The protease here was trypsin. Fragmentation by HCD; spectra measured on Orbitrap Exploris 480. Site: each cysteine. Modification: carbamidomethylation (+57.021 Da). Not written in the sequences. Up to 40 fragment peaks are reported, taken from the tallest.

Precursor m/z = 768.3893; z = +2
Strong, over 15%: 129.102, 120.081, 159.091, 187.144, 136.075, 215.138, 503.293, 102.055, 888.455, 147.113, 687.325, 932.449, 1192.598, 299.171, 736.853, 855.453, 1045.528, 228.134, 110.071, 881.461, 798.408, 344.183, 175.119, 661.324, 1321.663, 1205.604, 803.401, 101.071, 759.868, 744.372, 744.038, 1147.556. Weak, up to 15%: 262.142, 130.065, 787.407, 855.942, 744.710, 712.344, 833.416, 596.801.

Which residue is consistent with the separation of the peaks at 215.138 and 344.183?
Spacing 129.045 -> glutamate (E), residue mass 129.043.

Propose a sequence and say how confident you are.
TLEFLEHAFSVDK
Confidence in the match: high

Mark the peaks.
| m/z | ion |
|---|---|
| 129.102 | y1-H2O |
| 120.081 | immonium F |
| 187.144 | a2 |
| 215.138 | b2 |
| 102.055 | immonium E |
| 147.113 | y1 |
| 932.449 | y8 |
| 1192.598 | y10 |
| 1045.528 | y9 |
| 110.071 | immonium H |
| 344.183 | b3 |
| 661.324 | y11++ |
| 1321.663 | y11 |
| 803.401 | y7 |
| 759.868 | parent-NH3++ |
| 262.142 | y2 |
| 596.801 | y10++ |

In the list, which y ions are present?
y1, y2, y7, y8, y9, y10 and y11.

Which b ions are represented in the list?
b2 and b3.

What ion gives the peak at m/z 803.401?
Assignment for m/z 803.401: y7, i.e. the last 7 residues (HAFSVDK), charge 1+.